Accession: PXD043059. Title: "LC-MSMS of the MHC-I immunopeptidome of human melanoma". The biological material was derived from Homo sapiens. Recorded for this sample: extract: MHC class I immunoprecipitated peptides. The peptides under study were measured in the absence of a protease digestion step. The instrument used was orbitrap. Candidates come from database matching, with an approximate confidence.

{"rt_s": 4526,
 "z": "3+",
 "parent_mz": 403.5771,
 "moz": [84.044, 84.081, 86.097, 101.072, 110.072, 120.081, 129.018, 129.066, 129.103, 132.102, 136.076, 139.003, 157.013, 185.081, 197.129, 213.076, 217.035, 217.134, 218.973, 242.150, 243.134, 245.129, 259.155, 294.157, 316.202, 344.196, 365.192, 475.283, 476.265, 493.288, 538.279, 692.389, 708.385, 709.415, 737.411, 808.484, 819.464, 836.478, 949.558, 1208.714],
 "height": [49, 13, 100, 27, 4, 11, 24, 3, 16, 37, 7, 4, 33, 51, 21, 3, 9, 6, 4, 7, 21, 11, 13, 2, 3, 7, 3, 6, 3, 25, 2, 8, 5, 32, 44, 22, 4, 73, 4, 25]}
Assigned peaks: 86.10 [Imm-L/I] | 836.48 [b8] | 84.04 [Imm-Q-NH3] | 737.41 [b7] | 132.10 [y1] | 709.42 [a7] | 101.07 [Imm-Q] | 493.29 [b5] | 1208.71 [precursor] | 808.48 [a8] | 243.13 [y2-NH3] | 84.08 [Imm-K-NH3] | 120.08 [Imm-F] | 245.13 [internal PF] | 344.20 [internal PFV] | 242.15 [y2-H2O] | 475.28 [b9++] | 217.13 [internal PF-CO] | 949.56 [b9] | 819.46 [b8-NH3] | 110.07 [Imm-H] | 476.27 [b5-NH3] | 365.19 [internal AVGH] | 294.16 [internal VGH]
Suggested sequence: KAVGHPFVIQL 0.99
Modified residues: none | Molecular formula: C58H93N15O13 | Source protein: Exportin-1 (XPO1, O14980) | Protein's organism: Homo sapiens | Observed mass: 1207.709 Da